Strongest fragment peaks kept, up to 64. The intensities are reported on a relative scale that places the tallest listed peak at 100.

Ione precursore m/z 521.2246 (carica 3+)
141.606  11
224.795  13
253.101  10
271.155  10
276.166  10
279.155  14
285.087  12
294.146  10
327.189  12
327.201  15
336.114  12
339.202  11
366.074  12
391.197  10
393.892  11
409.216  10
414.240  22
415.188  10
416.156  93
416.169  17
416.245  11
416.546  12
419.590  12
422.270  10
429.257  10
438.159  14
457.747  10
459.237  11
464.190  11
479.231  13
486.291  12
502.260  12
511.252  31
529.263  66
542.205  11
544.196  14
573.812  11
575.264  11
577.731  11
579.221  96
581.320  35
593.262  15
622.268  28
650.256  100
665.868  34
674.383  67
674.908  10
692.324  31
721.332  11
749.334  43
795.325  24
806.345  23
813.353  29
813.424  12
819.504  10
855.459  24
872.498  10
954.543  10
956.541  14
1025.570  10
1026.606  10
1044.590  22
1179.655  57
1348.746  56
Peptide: DYHYAVGYDSPM[+15.9949]K
Confidence in the match: confident, 99%
Lower-ranked matches: none in contention
PTMs: oxidation on M12
Formula: C70H96N16O23S
Calculated mass: 1560.6555 Da
Mass error: -2.3 ppm
Bond coverage: 8 of 12
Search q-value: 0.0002
Measured neutral mass: 1560.652 Da
Residues the ladder does not order: D1-H3, D9-S10, M12-K13
Assignments: 294.146: y2, 391.197: y3, 593.262: y5, 813.353: y7, 416.156: b3, 579.221: b4, 650.256: b5, 749.334: b6, 806.345: b7, 327.201: y3-CH4SO, 529.263: y5-CH4SO, 692.324: y6-CH4SO, 795.325: y7-H2O, 721.332: a6, 464.190: internal YHY

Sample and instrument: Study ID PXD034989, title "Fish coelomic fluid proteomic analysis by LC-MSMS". Proteins were digested with trypsin. What were the spectra measured on? timsTOF Pro.